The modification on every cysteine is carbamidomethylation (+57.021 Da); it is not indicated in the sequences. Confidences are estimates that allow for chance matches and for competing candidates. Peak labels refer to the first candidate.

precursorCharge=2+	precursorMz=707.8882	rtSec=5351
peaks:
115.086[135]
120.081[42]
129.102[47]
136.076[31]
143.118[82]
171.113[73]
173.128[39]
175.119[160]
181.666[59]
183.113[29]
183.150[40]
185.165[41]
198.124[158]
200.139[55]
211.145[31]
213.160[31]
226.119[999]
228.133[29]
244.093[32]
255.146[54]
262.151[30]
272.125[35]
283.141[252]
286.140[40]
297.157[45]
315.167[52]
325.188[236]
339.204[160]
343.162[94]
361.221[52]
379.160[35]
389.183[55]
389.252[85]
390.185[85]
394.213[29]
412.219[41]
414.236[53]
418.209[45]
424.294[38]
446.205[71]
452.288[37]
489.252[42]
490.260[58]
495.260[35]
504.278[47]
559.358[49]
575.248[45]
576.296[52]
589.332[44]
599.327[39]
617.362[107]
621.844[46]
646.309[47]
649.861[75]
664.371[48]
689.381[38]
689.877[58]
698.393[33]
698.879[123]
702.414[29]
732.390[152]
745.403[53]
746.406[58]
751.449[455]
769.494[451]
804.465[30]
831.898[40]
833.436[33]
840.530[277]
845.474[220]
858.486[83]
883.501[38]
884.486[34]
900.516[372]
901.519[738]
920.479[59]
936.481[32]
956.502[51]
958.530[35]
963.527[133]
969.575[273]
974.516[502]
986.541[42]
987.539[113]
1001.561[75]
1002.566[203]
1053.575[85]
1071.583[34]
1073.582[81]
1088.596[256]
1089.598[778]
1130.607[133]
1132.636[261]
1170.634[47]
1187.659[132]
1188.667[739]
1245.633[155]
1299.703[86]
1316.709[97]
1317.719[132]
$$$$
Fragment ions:
- y1 +R, 175.12
- y3 +TL, 389.25
- y5 +GI, 559.36
- y7 +PL, 769.49
- y8 +A, 840.53
- y9 +E, 969.58
- y10 +Y, 1132.64
- y12 +GQ, 1317.72
- b3 +PGQ, 283.14
- b4 +Y, 446.21
- b5 +E, 575.25
- y11-H2O++, 621.84
- y12-H2O, 1299.70
- a3, 255.15
- a4, 418.21
- precursor-H2O++, 698.88
- immonium Y, 136.08
Proposed peptide: PGQYEAPLGITLR, probability 99%
PTMs: none
Calculated monoisotopic mass: 1413.7616 Da
Mass error: +0.2 ppm
Share of listed intensity explained: 20%
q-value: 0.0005
Source protein: NADH-quinone oxidoreductase subunit F (nuoF, P9WIV7)
Location: 262-274
Species: Mycobacterium tuberculosis
Order taken from the database: G2-Q3, P7-L8, G9-I10, T11-L12

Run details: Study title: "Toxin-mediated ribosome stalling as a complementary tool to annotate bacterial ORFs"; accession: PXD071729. The material is from Mycobacterium tuberculosis H37Rv. Proteolysis was carried out with trypsin. For these measurements the instrument was Orbitrap Eclipse.